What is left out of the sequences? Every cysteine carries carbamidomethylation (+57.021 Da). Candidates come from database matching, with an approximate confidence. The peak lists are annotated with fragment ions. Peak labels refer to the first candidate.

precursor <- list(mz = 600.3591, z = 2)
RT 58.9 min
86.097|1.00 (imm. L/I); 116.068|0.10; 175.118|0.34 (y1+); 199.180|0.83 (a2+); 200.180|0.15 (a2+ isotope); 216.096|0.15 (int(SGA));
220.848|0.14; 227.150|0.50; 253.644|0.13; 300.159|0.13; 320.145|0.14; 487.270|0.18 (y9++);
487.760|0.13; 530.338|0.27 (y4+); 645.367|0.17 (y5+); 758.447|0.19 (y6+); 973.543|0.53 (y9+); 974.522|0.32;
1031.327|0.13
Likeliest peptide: LLSGALDNLKR, probability 0.99
Formula: C52H94N16O16; Calculated monoisotopic mass: 1198.7034 Da; Intensity explained: 69%; Protein: 6,7-dimethyl-8-ribityllumazine synthase (ribH, Q04MR3); Position in protein: 30-40; Precursor neutral mass: 1198.704 Da; Order not fixed by the main ion series: S3-A5, N8-K10

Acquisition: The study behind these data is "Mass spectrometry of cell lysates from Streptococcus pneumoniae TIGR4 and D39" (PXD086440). Species listed for the study: Streptococcus pneumoniae TIGR4 and Streptococcus pneumoniae D39. The proteins had been digested by trypsin. Instrument of acquisition: Q Exactive HF.